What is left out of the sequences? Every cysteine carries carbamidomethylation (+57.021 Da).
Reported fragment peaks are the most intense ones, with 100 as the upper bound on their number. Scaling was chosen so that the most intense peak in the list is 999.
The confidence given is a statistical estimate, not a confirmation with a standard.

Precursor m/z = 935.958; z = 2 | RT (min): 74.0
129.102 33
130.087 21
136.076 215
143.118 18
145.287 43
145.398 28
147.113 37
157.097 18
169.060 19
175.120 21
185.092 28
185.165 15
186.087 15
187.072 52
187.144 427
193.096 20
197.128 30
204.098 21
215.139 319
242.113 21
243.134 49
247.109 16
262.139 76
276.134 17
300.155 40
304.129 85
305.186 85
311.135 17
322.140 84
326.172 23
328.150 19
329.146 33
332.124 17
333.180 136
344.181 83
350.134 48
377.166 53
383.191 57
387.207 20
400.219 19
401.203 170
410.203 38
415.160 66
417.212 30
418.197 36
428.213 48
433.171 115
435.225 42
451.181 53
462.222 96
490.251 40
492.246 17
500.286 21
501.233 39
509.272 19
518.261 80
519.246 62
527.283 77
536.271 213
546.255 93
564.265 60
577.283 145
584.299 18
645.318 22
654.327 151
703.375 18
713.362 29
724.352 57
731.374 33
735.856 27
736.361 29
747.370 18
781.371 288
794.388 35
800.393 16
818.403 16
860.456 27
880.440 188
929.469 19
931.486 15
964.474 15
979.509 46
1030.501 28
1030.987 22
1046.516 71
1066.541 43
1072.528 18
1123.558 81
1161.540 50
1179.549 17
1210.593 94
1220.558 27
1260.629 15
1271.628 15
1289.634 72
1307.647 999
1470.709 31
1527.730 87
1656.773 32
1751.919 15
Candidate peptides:
  TLEGYPSGSVVGFSLDDK (confident, 99%)
Modifications: none; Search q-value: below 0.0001; Neutral mass: 1869.901 Da; Order not fixed by the main ion series: T1-L2
Annotated peaks: y_1-H2O = 129.102; y_1-NH3 = 130.087; Y immonium = 136.076; y_1 = 147.113; internal-VG = 157.097; internal-EG-H2O = 169.060; internal-PS = 185.092; internal-EG = 187.072; a_2 = 187.144; b_2-H2O = 197.128; b_2 = 215.139; internal-PSG = 242.113; internal-LE = 243.134; y_2 = 262.139; internal-LEG = 300.155; b_3-H2O = 326.172; internal-PSGS = 329.146; internal-EGY-H2O = 332.124; b_3 = 344.181; internal-EGY = 350.134; y_3 = 377.166; b_4-H2O = 383.191; b_4 = 401.203; internal-PSGSV = 428.213; y_4 = 490.251; internal-PSGSVV = 527.283; a_5 = 536.271; b_5-H2O = 546.255; b_5 = 564.265; y_5 = 577.283; y_13-H2O++ = 645.318; y_13++ = 654.327; y_6 = 724.352; y_14++ = 735.856; y_14++ 13C = 736.361; y_7 = 781.371; y_8 = 880.440; y_9 = 979.509; y_10 = 1066.541; b_11-H2O = 1072.528; y_11 = 1123.558; y_12 = 1210.593; y_13-H2O = 1289.634; y_13 = 1307.647; y_14 = 1470.709; y_15 = 1527.730; y_16 = 1656.773

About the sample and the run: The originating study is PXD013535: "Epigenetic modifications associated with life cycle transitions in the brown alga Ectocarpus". organism=Ectocarpus siliculosus. Sample conditions: strain: Ec32; material: histones from isolated nuclei; extract: acid-extracted histones, SDS-PAGE gel band, protease digest. The digest was prepared with trypsin. Instrument and fragmentation method: Q Exactive HF-X, HCD.